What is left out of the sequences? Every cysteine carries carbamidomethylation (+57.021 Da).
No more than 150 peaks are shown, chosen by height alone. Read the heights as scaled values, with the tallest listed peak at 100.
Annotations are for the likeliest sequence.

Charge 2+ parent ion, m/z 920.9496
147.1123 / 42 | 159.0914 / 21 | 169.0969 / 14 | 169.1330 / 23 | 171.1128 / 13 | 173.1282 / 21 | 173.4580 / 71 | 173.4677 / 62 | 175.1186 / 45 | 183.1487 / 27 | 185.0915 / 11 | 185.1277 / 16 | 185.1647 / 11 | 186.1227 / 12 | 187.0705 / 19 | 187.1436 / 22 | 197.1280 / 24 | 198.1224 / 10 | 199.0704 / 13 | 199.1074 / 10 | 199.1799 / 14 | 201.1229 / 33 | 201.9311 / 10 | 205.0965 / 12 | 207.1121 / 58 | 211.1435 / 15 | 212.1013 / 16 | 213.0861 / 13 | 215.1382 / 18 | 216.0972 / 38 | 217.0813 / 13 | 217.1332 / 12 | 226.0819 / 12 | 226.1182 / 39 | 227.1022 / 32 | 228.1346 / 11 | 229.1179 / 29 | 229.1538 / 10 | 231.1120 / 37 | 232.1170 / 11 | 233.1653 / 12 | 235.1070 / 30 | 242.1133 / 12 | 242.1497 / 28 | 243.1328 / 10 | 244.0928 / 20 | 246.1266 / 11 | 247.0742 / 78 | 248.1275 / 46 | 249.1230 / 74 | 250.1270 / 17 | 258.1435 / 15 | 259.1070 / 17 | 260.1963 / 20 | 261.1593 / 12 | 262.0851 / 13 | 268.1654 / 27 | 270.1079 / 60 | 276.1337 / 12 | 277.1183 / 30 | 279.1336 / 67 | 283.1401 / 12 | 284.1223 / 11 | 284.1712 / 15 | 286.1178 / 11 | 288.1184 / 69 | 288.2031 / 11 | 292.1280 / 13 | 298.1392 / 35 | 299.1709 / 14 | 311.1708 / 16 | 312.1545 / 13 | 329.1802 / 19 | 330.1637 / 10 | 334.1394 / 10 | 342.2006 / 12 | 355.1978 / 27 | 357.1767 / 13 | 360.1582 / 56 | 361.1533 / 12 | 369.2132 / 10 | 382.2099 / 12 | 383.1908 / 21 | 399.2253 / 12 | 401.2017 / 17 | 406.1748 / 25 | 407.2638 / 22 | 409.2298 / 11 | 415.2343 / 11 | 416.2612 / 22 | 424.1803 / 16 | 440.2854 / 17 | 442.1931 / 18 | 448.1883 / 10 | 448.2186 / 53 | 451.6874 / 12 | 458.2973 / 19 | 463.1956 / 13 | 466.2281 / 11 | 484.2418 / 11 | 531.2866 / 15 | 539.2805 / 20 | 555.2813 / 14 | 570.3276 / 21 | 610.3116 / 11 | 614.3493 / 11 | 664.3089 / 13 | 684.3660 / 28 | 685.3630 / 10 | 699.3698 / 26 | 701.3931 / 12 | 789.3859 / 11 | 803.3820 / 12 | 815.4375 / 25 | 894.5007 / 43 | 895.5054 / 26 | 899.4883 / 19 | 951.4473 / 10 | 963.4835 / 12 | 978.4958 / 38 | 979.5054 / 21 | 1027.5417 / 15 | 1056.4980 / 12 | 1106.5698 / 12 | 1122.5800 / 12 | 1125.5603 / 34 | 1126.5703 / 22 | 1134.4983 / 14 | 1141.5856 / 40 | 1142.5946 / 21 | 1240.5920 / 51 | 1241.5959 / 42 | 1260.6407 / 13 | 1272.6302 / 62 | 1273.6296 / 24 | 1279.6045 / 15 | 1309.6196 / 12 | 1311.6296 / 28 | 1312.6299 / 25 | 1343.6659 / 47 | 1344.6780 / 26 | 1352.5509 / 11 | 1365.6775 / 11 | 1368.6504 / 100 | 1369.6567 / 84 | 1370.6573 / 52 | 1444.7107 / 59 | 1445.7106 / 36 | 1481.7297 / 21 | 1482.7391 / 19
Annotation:
y1 +R: 175.1186
y2 +I: 288.2031
y3 +Q: 416.2612
y4 +D: 531.2866
y6 +AV: 701.3931
y7 +N: 815.4375
y8 +Y: 978.4958
y9 +F: 1125.5603
y10 +D: 1240.5920
y11 +A: 1311.6296
y12 +G: 1368.6504
y13 +L: 1481.7297
b2 +MD: 247.0742
b3 +I: 360.1582
y6-NH3: 684.3660
internal LGA: 242.1497
internal GAD: 244.0928
internal ADF: 334.1394
internal DIL: 342.2006
internal DQI: 357.1767
internal DILG: 399.2253
internal YNAV: 448.2186
y6-NH3 M+1: 685.3630
y8 M+1: 979.5054
y9 M+1: 1126.5703
y10 M+1: 1241.5959
y11 M+1: 1312.6299
y12 M+1: 1369.6567
y12 M+2: 1370.6573
y13 M+1: 1482.7391
Peptide call: MDILGADFYNAVDQIR [0.99]
Modified residues: none | Elemental formula: C81H125N21O26S | Intensity explained: 28% | Bond coverage: 13 of 15 | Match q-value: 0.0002 | Residues the ladder does not order: M1-D2, A11-V12

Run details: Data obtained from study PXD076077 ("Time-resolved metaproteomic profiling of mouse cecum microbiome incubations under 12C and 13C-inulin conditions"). enzyme=trypsin. Tandem mass spectra were obtained on Orbitrap Fusion by means of HCD fragmentation.